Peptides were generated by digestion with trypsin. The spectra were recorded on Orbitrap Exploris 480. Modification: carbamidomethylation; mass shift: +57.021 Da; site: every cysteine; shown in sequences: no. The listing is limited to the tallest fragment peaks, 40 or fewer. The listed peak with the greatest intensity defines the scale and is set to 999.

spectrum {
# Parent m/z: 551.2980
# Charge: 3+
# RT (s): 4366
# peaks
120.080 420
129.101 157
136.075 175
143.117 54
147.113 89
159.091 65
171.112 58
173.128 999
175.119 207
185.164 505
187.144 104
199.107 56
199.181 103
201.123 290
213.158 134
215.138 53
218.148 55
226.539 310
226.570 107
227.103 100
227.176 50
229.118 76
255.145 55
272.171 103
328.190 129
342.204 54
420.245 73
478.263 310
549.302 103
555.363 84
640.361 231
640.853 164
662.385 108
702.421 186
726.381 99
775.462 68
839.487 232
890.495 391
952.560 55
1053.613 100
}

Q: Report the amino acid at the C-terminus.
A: Arginine, written R.

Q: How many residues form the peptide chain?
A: Its length is 15 residues.

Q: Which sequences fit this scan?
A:
#1 SLGDPETIHFGLIPR | 99%

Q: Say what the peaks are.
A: 175.119 is y1 | 272.171 is y2 | 555.363 is y5 | 702.421 is y6 | 839.487 is y7 | 420.245 is y7^2+ | 952.560 is y8 | 1053.613 is y9 | 640.361 is y11^2+ | 726.381 is y13^2+ | 201.123 is b2 | 255.145 is y2-NH3 | 173.128 is a2 | 143.117 is internal LG-CO | 171.112 is internal LG | 187.144 is internal TI-CO | 199.107 is internal PE-CO | 199.181 is internal LI-CO | 215.138 is internal TI | 227.103 is internal PE | 227.176 is internal LI | 120.080 is immonium F

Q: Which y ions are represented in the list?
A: y1, y2, y5, y6, y7, y8, y9, y11 and y13.

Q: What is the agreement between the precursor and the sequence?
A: The calculated m/z comes out at 551.2983, for an error of -0.5 ppm.